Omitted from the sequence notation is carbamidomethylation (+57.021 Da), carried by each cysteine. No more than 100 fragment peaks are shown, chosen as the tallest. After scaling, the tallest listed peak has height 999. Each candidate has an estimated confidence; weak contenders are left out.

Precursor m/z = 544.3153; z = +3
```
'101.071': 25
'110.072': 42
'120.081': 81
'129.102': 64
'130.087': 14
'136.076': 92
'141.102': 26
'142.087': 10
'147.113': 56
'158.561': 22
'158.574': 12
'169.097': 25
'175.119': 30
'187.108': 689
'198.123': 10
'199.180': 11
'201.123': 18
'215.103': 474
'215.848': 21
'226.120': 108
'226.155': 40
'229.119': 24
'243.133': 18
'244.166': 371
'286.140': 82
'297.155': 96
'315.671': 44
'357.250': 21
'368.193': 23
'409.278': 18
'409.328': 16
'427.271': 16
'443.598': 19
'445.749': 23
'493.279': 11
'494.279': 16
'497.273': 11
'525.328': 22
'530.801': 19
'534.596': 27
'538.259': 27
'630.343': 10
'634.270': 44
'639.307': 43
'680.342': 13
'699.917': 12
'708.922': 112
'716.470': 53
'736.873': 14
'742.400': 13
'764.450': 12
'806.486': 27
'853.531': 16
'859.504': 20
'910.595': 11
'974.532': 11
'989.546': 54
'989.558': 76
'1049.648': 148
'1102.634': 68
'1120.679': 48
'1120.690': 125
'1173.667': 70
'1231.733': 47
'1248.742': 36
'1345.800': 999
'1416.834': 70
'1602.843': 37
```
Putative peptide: DVAPQAPVHFLVIPK
Estimated confidence: 99%
Calculated mass: 1629.9243 Da
Share of listed intensity explained: 78%
Bonds covered: 10 of 14
Protein: Adenosine 5'-monophosphoramidase HINT2 (HINT2, Q9BX68)
Position in protein: 80-94
Peaks accounted for: 1345.800 = y12 | 187.108 = a2 | 215.103 = b2 | 244.166 = y2 | 1049.648 = y9 | 1120.690 = y10 | 708.922 = y13^2+ | 226.120 = internal-PQ | 297.155 = internal-APQ | 286.140 = b3 | 120.081 = immonium F | 1416.834 = y13 | 129.102 = y1-18 | 147.113 = y1 | 716.470 = y6 | 110.072 = immonium H | 226.155 = y2-18 | 1248.742 = y11 | 141.102 = internal-AP-28 | 101.071 = immonium Q | 169.097 = internal-AP | 368.193 = internal-APQA | 525.328 = y9^2+ | 357.250 = y3 | 853.531 = y7 | 427.271 = y7^2+ | 130.087 = y1-17 | 493.279 = internal-PQAPV | 198.123 = internal-PQ-28

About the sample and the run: The sample originates from Homo sapiens. Experimental condition: strain: HCT116; material: cells; treatment: DSP crosslinking; extract: immunoprecipitation, on-bead tryptic digest. enzyme=trypsin. Analysis was carried out on Q Exactive Plus. Note that fragments of known charge are reported as if singly charged.